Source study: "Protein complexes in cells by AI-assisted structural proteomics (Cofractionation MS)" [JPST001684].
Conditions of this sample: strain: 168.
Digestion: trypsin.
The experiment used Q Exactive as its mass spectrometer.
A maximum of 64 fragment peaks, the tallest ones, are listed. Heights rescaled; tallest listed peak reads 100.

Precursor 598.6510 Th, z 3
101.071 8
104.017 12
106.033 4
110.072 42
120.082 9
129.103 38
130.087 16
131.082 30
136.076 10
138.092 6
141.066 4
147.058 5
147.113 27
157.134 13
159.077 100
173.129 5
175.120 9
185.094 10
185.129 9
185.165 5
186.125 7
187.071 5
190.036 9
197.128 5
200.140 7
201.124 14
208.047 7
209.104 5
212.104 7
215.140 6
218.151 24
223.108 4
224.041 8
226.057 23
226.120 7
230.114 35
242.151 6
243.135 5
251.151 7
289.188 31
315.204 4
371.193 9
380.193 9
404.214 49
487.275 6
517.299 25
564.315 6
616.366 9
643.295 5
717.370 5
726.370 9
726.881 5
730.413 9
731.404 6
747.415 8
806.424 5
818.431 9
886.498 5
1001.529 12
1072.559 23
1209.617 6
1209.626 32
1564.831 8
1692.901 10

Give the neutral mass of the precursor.
The neutral mass is 1792.931 Da, from (m/z − 1.00728) × 3.

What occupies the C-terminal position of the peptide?
Lysine, K.

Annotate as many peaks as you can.
y1 +K (147.113), y2 +A (218.151), y3 +A (289.188), y4 +N(deam) (404.214), y5 +L (517.299), y6 +V (616.366), y7 +N (730.413), y9 +GV (886.498), y10 +D (1001.529), y11 +A (1072.559), y12 +H (1209.626), y15 +IEI (1564.831), y17 +GA (1692.901), b2 +TG (159.077), b3 +A (230.114), y1-H2O (129.103), y1-NH3 (130.087), y2-H2O (200.140), y2-NH3 (201.124), y14-H2O 2+ (717.370), b2-H2O (141.066), b3-H2O (212.104), a2 (131.082), int(AI-CO) (157.134), int(AI) (185.129), int(AD) (187.071), int(HA) (209.104), int(IE-CO) (215.140), int(GAI) (242.151), int(IE) (243.135), int(IH) (251.151), int(GAIE) (371.193), int(EIH) (380.193), immonium H (110.072)

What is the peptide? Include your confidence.
TGAIEIHADGVNVLN(deam)AAK
Probability correct: 99%